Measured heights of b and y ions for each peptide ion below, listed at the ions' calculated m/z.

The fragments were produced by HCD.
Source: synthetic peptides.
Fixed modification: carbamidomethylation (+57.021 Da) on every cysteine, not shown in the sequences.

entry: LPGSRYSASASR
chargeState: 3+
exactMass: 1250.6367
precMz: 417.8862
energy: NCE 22
peak_mz: [211.144,521.257,569.784]
i: [3.9,51.0,100.0]
annotation: ["b2","y10(2+)","y11(2+)"]

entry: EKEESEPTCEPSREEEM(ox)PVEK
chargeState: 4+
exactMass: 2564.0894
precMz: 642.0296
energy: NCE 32
peak_mz: [147.113,258.145,276.155,375.224,387.187,415.182,439.202,449.547,465.706,472.277,516.230,545.904,603.262,606.588,611.938,619.312,625.290,673.816,732.305,738.338,748.355,780.336,818.353,868.877,877.397,917.403,930.405,1006.440]
i: [11.0,14.0,13.0,1.0,4.0,3.0,2.0,8.0,1.0,18.0,4.0,2.0,6.0,4.0,39.0,4.0,3.0,100.0,19.0,26.0,4.0,2.0,48.0,21.0,4.0,20.0,3.0,1.0]
annotation: ["y1","b2","y2","y3","b3","b7(2+)","y7(2+)","y11(3+)","b8(2+)","y4","b4","y13(3+)","b5","b15(3+)","y15(3+)","y5","y10(2+)","y11(2+)","b6","y12(2+)","y6","b13(2+)","y13(2+)","y14(2+)","y7","y15(2+)","b8","y8"]

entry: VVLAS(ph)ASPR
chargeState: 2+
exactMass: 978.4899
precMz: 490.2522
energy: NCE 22
peak_mz: [175.119,199.144,272.172,312.228,359.204,383.265,391.184,430.241,440.718,597.239,668.276,781.360,880.429]
i: [3.0,65.0,10.0,16.0,8.0,6.0,72.0,5.0,14.0,16.0,31.0,100.0,5.0]
annotation: ["y1","b2","y2","b3","y3","b4","y7(2+)","y4","y8(2+)","y5","y6","y7","y8"]

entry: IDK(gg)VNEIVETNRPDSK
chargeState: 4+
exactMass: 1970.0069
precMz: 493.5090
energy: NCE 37
peak_mz: [147.113,229.118,234.145,349.172,407.209,409.212,446.225,471.256,473.733,523.267,570.325,579.809,602.326,628.330,644.331,684.367,701.352,716.369,750.886,813.410,817.416,926.494,946.459,1045.527,1158.611]
i: [41.0,37.0,100.0,2.0,3.0,21.0,15.0,21.0,34.0,55.0,15.0,9.0,10.0,3.0,6.0,7.0,6.0,19.0,3.0,40.0,68.0,5.0,64.0,30.0,6.0]
annotation: ["y1","b2","y2","y3","b6(2+)","y7(2+)","y4","b3","y8(2+)","y9(2+)","b4","y10(2+)","y5","b10(2+)","y11(2+)","b5","y12(2+)","y6","y13(2+)","b6","y7","b7","y8","y9","y10"]

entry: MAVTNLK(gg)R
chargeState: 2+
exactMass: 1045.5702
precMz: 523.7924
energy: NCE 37
peak_mz: [175.119,203.085,302.153,417.257,530.341,644.384,745.432,844.500,915.537]
i: [57.0,62.0,11.0,15.0,8.0,38.0,100.0,39.0,29.0]
annotation: ["y1","b2","b3","y2","y3","y4","y5","y6","y7"]

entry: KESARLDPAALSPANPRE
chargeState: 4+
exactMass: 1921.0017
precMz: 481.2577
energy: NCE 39
peak_mz: [148.060,258.145,304.162,342.177,345.177,385.693,400.717,401.214,449.243,484.762,515.257,520.280,572.315,576.822,586.294,620.338,683.347,770.379,800.426,883.463,897.479,968.516,1039.553,1152.637]
i: [18.0,5.0,6.0,53.0,1.0,4.0,39.0,83.0,15.0,69.0,81.0,94.0,3.0,13.0,86.0,5.0,100.0,19.0,33.0,3.0,2.0,10.0,23.0,1.0]
annotation: ["y1","b2","y2","y6(2+)","b3","y7(2+)","b7(2+)","y3","b8(2+)","b9(2+)","y4","b10(2+)","b5","b11(2+)","y5","b12(2+)","y6","y7","b7","y8","b8","b9","b10","b11"]

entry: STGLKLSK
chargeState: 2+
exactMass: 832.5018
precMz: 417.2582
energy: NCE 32
peak_mz: [147.113,189.087,234.145,246.108,323.218,347.229,359.193,373.742,475.324,588.408,600.372,645.429,687.404,746.477]
i: [40.0,34.0,24.0,5.0,22.0,27.0,5.0,45.0,29.0,16.0,11.0,100.0,9.0,10.0]
annotation: ["y1","b2","y2","b3","y6(2+)","y3","b4","y7(2+)","y4","y5","b6","y6","b7","y7"]

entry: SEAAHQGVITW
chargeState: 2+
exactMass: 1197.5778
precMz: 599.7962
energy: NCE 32
peak_mz: [205.097,217.082,306.145,341.151,359.156,390.685,419.229,447.227,496.215,497.751,624.274,681.295,780.363,840.436,893.448,982.510,994.495]
i: [81.0,13.0,100.0,2.0,1.0,4.0,2.0,1.0,18.0,7.0,21.0,23.0,61.0,1.0,34.0,2.0,8.0]
annotation: ["y1","b2","y2","b7(2+)","b4","b8(2+)","y3","b9(2+)","b5","b10(2+)","b6","b7","b8","y7","b9","y9","b10"]

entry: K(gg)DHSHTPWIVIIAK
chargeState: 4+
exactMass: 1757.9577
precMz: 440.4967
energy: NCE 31
peak_mz: [147.113,218.150,222.663,272.197,331.234,358.172,360.165,368.505,410.688,444.318,459.215,470.305,495.231,543.386,552.255,608.797,656.471,658.331,719.322,820.370,842.550,939.603,1103.502]
i: [51.0,94.0,5.0,6.0,83.0,4.0,11.0,8.0,19.0,96.0,21.0,21.0,11.0,100.0,80.0,28.0,31.0,9.0,10.0,30.0,9.0,9.0,5.0]
annotation: ["y1","y2","y4(2+)","y5(2+)","y3","b2","b5(2+)","b8(3+)","b6(2+)","y4","b7(2+)","y8(2+)","b3","y5","b8(2+)","b9(2+)","y6","b10(2+)","b5","b6","y7","y8","b8"]

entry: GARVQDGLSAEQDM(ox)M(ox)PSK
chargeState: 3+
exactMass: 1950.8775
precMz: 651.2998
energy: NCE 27
peak_mz: [129.066,147.113,234.145,285.167,331.198,342.675,384.235,399.217,434.681,442.733,478.233,499.202,512.294,534.720,542.773,578.236,606.802,625.268,627.321,664.315,684.342,737.833,740.295,797.426,811.351,868.354,884.458,955.496,997.396,1068.434,1084.538,1155.466]
i: [3.0,14.0,6.0,4.0,63.0,6.0,2.0,17.0,17.0,32.0,15.0,11.0,14.0,15.0,16.0,19.0,3.0,25.0,25.0,6.0,54.0,5.0,72.0,100.0,7.0,72.0,51.0,44.0,54.0,26.0,27.0,30.0]
annotation: ["b2","y1","y2","b3","y3","b7(2+)","b4","b8(2+)","y7(2+)","b9(2+)","y4","y8(2+)","b5","y9(2+)","b11(2+)","y10(2+)","b12(2+)","y5","b6","b13(2+)","b7","b14(2+)","y6","b8","b15(2+)","y7","b9","b10","y8","y9","b11","y10"]

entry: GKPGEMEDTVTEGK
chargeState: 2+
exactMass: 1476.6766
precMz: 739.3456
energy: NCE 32
peak_mz: [147.113,186.124,204.134,283.176,333.177,434.225,533.293,634.341,637.782,646.787,710.835,749.368,844.351,878.410,945.398,1009.451,1044.467,1138.493,1195.515,1274.557,1292.568]
i: [3.0,19.0,18.0,1.0,5.0,13.0,3.0,10.0,8.0,100.0,2.0,9.0,2.0,9.0,1.0,13.0,2.0,6.0,20.0,3.0,28.0]
annotation: ["y1","b2","y2","b3","y3","y4","y5","y6","b12(2+)","y12(2+)","y13(2+)","y7","b8","y8","b9","y9","b10","y10","y11","b12","y12"]

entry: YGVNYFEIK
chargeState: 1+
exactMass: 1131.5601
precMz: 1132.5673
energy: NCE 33
peak_mz: [147.113,221.092,260.197,320.160,389.239,434.203,536.308,597.267,699.371,744.335,813.414,873.378,912.483,969.504,986.462]
i: [27.0,36.0,59.0,38.0,40.0,100.0,99.0,65.0,59.0,32.0,42.0,43.0,10.0,20.0,15.0]
annotation: ["y1","b2","y2","b3","y3","b4","y4","b5","y5","b6","y6","b7","y7","y8","b8"]

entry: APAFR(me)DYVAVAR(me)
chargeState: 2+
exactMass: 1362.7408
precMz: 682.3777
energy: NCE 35
peak_mz: [169.097,189.135,240.134,260.172,387.203,430.277,467.743,503.261,529.346,557.319,598.333,672.346,692.409,807.436,934.478,1005.515,1104.584,1175.621]
i: [33.0,100.0,21.0,4.0,5.0,9.0,18.0,5.0,7.0,4.0,5.0,22.0,44.0,39.0,18.0,44.0,22.0,32.0]
annotation: ["b2","y1","b3","y2","b4","y4","b8(2+)","b9(2+)","y5","b5","y10(2+)","b6","y6","y7","b8","b9","b10","b11"]

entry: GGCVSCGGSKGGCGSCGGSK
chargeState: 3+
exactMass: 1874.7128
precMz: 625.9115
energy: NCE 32
peak_mz: [115.050,147.113,234.145,275.081,291.166,348.188,374.149,461.181,508.218,527.724,571.240,595.250,599.751,628.261,652.272,708.277,751.793,801.327,812.303,869.324,881.342,926.345,1054.440,1141.472,1255.515]
i: [4.0,2.0,3.0,34.0,2.0,4.0,3.0,2.0,2.0,5.0,4.0,2.0,5.0,26.0,5.0,32.0,100.0,32.0,3.0,6.0,3.0,24.0,4.0,2.0,5.0]
annotation: ["b2","y1","y2","b3","y3","y4","b4","b5","y5","y11(2+)","y12(2+)","y6","y13(2+)","y14(2+)","y7","y15(2+)","y16(2+)","y17(2+)","y8","y9","y18(2+)","y10","y11","y12","y14"]